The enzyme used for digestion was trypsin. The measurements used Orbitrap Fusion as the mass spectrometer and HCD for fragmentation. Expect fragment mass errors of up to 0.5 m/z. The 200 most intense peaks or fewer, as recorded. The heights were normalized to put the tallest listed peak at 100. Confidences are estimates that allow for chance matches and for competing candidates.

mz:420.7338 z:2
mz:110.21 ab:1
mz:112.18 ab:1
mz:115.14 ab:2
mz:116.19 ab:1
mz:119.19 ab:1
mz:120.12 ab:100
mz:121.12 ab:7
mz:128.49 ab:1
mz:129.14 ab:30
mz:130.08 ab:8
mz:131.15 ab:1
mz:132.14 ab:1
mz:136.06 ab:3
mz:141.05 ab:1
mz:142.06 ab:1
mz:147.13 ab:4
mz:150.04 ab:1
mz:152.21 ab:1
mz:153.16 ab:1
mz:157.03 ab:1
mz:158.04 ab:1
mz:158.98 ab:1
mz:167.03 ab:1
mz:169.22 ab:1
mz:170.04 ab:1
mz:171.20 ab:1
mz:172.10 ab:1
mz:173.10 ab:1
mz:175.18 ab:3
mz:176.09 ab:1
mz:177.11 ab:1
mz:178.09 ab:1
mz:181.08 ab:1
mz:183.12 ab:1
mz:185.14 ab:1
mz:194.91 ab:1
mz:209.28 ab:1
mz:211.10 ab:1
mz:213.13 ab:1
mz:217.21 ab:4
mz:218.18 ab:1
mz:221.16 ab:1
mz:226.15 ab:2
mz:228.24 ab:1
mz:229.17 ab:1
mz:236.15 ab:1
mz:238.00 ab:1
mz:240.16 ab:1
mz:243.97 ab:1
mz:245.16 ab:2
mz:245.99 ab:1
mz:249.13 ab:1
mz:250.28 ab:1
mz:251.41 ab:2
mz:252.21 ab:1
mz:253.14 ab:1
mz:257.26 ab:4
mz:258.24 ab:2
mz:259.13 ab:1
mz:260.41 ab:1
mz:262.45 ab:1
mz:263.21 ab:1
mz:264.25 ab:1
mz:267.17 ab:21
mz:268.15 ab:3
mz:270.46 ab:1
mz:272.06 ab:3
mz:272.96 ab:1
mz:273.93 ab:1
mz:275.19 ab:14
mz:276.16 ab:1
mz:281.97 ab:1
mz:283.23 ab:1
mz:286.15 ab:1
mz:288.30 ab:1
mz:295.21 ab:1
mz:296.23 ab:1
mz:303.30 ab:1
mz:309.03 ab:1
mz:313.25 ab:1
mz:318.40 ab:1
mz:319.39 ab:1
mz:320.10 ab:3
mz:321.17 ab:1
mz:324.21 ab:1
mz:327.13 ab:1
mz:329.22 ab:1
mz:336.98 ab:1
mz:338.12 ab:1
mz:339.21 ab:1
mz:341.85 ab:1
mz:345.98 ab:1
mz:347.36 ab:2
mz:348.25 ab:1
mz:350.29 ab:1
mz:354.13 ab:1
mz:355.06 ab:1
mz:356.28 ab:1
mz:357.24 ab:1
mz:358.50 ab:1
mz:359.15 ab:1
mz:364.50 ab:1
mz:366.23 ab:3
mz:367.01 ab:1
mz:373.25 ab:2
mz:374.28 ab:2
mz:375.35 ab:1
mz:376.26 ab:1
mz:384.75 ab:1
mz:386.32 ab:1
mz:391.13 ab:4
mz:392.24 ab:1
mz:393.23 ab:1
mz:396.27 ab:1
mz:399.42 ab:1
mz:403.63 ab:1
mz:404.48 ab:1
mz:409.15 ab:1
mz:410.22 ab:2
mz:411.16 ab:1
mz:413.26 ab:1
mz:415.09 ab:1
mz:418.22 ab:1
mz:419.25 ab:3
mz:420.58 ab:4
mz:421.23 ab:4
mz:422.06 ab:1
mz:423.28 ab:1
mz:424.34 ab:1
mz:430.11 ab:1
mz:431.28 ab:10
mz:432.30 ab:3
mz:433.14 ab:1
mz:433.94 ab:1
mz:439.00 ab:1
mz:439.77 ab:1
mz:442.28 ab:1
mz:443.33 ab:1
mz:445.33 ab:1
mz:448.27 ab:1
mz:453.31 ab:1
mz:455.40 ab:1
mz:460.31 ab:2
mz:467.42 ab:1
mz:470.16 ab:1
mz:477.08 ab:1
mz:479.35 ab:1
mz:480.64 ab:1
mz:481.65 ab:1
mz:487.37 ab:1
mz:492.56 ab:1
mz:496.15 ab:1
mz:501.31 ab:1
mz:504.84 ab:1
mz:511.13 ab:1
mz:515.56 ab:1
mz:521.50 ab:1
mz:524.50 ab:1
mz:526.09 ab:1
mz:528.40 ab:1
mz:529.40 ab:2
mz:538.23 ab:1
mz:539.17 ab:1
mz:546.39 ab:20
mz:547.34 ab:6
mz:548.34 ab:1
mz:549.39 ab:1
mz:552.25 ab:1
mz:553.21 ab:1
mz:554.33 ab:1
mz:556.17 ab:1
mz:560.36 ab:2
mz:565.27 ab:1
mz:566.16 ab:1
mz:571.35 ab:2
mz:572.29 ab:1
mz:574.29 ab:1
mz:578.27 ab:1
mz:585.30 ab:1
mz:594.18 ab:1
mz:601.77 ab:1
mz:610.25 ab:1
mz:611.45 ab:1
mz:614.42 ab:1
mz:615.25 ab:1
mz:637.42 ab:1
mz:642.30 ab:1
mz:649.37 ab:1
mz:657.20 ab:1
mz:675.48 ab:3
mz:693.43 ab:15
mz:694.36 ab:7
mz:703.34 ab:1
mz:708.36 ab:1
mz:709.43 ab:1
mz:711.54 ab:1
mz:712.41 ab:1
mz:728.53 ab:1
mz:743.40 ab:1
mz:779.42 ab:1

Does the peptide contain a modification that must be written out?
No modification to report.

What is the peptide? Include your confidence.
FFDGVKK (0.99)

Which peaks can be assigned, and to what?
147.13  y1
275.19  y2
431.28  y4
546.39  y5
693.43  y6
694.36  b6
129.14  y1-H2O
257.26  y2-H2O
675.48  y6-H2O
267.17  a2
432.30  y4+i
547.34  y5+i